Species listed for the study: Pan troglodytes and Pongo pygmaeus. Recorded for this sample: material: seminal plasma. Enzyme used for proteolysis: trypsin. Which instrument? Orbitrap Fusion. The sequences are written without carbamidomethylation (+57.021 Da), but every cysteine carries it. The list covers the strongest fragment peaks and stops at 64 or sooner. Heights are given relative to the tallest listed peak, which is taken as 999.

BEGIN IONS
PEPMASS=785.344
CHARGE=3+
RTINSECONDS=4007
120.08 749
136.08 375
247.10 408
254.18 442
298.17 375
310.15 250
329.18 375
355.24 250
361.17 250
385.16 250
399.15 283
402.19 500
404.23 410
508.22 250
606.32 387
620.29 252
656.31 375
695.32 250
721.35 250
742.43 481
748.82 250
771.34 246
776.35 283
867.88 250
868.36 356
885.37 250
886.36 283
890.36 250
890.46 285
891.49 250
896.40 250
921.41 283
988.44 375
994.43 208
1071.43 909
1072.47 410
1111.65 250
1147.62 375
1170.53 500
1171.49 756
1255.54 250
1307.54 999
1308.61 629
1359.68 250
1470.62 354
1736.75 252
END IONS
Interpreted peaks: 404.23 is y3 | 656.31 is y5 | 771.34 is y6 | 885.37 is y7 | 1071.43 is y9 | 1170.53 is y10 | 1307.54 is y11 | 1470.62 is y12 | 867.88 is y14^2 | 988.44 is y16^2 | 620.29 is b6 | 868.36 is y7-NH3 | 329.18 is internal SIQ | 120.08 is imm(F) | 136.08 is imm(Y)
Potential peptides:
* GSFSIQYTYHVDANDHDQTR [0.90]
Modified residues: none | Theoretical neutral mass: 2353.0360 Da | Intensity explained: 40% | Bond coverage: 10 of 19 | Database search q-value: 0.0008 | Precursor neutral mass: 2353.010 Da | Stretches of unproven order: G1-S4, I5-Q6, Y7-T8, D12-A13, H16-D17, Q18-R20